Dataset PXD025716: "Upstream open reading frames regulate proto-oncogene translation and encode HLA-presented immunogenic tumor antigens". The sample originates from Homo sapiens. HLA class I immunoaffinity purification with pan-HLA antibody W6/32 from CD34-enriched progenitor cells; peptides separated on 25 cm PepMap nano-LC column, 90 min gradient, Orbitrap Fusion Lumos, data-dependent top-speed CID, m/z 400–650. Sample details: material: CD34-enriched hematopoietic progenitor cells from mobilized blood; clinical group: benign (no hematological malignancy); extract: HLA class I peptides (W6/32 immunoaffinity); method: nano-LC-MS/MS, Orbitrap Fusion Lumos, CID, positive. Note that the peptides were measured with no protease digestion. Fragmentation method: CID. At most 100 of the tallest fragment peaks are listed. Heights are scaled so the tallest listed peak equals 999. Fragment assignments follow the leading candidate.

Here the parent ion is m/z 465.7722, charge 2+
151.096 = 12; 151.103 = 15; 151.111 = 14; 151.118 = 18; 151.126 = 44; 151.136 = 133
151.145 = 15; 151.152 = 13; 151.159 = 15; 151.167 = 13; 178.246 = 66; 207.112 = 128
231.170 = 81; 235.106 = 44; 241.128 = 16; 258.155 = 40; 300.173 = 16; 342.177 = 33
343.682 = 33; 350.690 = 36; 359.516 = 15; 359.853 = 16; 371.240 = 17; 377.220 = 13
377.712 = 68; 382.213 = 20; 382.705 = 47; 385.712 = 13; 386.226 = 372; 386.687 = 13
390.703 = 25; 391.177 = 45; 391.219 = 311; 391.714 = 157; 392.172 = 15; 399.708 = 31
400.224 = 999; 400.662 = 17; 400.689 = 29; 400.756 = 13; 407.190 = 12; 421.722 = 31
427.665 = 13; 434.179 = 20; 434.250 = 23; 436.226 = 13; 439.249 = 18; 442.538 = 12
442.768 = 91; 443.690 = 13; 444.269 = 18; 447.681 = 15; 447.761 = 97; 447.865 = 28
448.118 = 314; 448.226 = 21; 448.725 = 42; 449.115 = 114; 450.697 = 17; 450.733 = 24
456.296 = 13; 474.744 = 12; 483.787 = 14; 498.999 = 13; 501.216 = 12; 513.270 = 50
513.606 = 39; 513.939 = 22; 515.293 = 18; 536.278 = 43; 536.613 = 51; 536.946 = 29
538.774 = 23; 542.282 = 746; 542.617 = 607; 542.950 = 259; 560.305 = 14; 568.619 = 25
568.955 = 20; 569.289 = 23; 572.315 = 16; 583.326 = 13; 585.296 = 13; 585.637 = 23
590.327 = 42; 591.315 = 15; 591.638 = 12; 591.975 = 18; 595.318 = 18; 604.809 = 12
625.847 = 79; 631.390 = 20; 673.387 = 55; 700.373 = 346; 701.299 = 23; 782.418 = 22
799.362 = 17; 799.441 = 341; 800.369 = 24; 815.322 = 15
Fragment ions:
231.170	y2
241.128	b2-NH3
258.155	b2
342.177	b7-NH3²⁺
350.690	b7²⁺
371.240	b3
391.219	b8-H2O²⁺
391.714	b8-NH3²⁺
400.224	b8²⁺
515.293	b5
560.305	y6
572.315	b6
673.387	y7
700.373	b7
782.418	b8-NH3
799.441	b8
Top hit: TRLSGGQVL
Est. probability: 0.99
Calculated mass: 929.5294 Da; Mass error: +0.4 ppm; Bonds covered: 6 of 8; Taxon: Homo sapiens; Neutral mass: 929.530 Da